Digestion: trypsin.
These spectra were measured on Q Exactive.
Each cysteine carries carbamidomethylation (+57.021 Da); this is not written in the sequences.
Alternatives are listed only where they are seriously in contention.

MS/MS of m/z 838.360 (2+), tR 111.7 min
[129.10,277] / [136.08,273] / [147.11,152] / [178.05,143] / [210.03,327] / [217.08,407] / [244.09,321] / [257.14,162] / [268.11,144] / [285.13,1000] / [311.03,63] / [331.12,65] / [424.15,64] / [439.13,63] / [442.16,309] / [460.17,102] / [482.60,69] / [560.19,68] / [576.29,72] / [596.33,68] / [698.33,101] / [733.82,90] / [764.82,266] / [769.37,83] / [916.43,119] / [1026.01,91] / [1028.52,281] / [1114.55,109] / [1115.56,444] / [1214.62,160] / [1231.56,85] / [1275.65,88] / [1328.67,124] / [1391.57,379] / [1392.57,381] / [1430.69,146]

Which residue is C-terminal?
Lysine, symbol K.

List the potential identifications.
{"FHCDEAFACFMLK": "confident, 99%"}

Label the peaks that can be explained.
129.10: y1-H2O | 147.11: y1 | 257.14: a2 | 285.13: b2 | 560.19: b4 | 698.33: y5 | 764.82: y12(2+) | 769.37: y6 | 916.43: y7 | 1231.56: y10 | 1391.57: y11 | 1392.57: y11 iso1